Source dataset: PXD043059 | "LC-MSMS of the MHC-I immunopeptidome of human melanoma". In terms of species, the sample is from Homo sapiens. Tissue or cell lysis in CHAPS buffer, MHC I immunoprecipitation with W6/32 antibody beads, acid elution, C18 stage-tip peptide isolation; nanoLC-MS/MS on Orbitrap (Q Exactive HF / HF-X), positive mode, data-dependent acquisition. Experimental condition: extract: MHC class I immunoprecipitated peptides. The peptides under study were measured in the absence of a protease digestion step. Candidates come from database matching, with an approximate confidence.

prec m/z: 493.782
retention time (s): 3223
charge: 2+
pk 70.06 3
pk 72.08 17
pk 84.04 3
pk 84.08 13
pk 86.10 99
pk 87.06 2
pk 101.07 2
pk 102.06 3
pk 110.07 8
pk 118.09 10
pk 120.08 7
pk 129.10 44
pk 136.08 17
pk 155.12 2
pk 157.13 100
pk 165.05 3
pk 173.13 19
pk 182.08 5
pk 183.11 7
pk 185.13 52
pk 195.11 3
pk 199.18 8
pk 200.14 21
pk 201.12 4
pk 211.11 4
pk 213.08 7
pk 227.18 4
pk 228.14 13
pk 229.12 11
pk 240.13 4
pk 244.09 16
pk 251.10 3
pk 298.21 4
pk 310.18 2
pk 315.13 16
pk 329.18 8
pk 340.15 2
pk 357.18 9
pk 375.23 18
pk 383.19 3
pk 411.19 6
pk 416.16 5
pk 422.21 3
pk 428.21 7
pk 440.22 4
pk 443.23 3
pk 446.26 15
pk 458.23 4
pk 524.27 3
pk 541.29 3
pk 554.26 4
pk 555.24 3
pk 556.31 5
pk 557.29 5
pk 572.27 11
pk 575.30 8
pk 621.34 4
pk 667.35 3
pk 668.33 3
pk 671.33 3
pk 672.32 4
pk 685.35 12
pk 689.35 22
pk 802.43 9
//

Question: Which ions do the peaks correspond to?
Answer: y1 = 118.09, y3 = 375.23, y4 = 446.26, y5 = 575.30, y6 = 689.35, y7 = 802.43, b2 = 185.13, b3 = 298.21, b5 = 541.29, y2-H2O = 229.12, y5-H2O = 557.29, y6-NH3 = 672.32, b5-NH3 = 524.27, a2 = 157.13, internal-LL-CO = 199.18, internal-AK = 200.14, internal-LL = 227.18, internal-LN = 228.14, internal-NE = 244.09, internal-NEA = 315.13, internal-EAK = 329.18, internal-LNE = 357.18, internal-NEAK = 443.23, internal-EAKE = 458.23, immonium V = 72.08, immonium E-H2O = 84.04, immonium K-NH3 = 84.08, immonium L/I = 86.10, immonium N = 87.06, immonium E = 102.06

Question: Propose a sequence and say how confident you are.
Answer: ALLNEAKEV (very strong)

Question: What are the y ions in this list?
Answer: y1, y3, y4, y5, y6 and y7.

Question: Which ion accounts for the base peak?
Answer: m/z 157.13, ion a2, the first 2 residues (AL), charge 1+, minus CO.

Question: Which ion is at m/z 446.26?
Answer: The peak at m/z 446.26 is the ion y4, which here means the last 4 residues (AKEV), charge 1+.